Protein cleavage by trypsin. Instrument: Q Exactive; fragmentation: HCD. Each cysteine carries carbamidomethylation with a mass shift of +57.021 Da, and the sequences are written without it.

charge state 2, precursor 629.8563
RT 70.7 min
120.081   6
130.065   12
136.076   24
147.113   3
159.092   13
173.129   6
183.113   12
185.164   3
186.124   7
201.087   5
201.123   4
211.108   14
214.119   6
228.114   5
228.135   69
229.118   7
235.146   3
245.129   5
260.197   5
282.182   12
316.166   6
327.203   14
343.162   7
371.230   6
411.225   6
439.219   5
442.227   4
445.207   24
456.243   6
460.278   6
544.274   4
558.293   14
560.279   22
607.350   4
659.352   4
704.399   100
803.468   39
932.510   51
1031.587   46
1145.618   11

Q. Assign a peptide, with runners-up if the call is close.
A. INVEVPFAELK
Probability: 99%
Could also be: none found

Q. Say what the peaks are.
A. 704.399 [y6] | 228.135 [b2] | 932.510 [y8] | 1031.587 [y9] | 803.468 [y7] | 445.207 [PFAE internal] | 211.108 [b2-NH3] | 558.293 [PFAEL internal] | 327.203 [b3] | 1145.618 [y10] | 186.124 [NV-CO internal] | 343.162 [NVE internal] | 229.118 [VE internal] | 456.243 [b4] | 120.081 [imm. F] | 214.119 [NV internal] | 371.230 [y3-H2O] | 316.166 [PFA internal] | 460.278 [y4] | 201.087 [AE internal] | 439.219 [b4-NH3] | 260.197 [y2] | 245.129 [PF internal] | 201.123 [VE-CO internal] | 607.350 [y5] | 147.113 [y1]

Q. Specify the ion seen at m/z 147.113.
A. m/z: 147.113 | Ion: y1 | Description: the last residue (K), charge 1+

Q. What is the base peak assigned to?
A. Ion y6 is the peak at m/z 704.399: the last 6 residues (PFAELK), charge 1+.